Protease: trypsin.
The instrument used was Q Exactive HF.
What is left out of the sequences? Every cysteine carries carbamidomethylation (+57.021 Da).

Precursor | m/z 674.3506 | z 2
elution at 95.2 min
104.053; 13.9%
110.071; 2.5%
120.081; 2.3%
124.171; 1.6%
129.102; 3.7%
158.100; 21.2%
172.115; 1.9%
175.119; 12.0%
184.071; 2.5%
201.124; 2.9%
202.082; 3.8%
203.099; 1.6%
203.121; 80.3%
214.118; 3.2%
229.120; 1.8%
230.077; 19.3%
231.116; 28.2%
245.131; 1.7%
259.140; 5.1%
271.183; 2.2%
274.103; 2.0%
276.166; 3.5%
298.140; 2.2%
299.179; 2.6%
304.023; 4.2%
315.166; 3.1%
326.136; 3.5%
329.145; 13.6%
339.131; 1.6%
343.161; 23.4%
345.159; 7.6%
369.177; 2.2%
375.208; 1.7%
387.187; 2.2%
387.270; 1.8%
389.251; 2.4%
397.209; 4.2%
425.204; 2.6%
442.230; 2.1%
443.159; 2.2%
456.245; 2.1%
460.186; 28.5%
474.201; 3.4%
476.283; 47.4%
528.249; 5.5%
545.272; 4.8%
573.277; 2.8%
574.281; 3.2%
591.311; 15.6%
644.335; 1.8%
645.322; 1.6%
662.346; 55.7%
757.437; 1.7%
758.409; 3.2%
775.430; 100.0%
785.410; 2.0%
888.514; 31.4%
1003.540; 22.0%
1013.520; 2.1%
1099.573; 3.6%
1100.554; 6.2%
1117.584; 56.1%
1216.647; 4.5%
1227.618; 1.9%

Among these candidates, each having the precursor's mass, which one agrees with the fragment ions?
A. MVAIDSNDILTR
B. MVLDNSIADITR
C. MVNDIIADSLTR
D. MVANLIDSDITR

The answer is C. Count of matched b and y ions: 6 for A, 8 for B, 14 for C and 7 for D.

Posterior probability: 0.99
Ions assigned:
175.119: y1
276.166: y2
389.251: y3
476.283: y4
591.311: y5
662.346: y6
775.430: y7
888.514: y8
1003.540: y9
1117.584: y10
1216.647: y11
231.116: b2
345.159: b3
460.186: b4
259.140: y2-NH3
574.281: y5-NH3
644.335: y6-H2O
645.322: y6-NH3
758.409: y7-NH3
1099.573: y10-H2O
1100.554: y10-NH3
443.159: b4-NH3
203.121: a2
201.124: internal SL
202.082: internal ND-CO
214.118: internal VN
229.120: internal DI
230.077: internal ND
274.103: internal ADS
329.145: internal VND
343.161: internal NDI
387.187: internal IADS
442.230: internal VNDI
456.245: internal NDII
104.053: Imm-M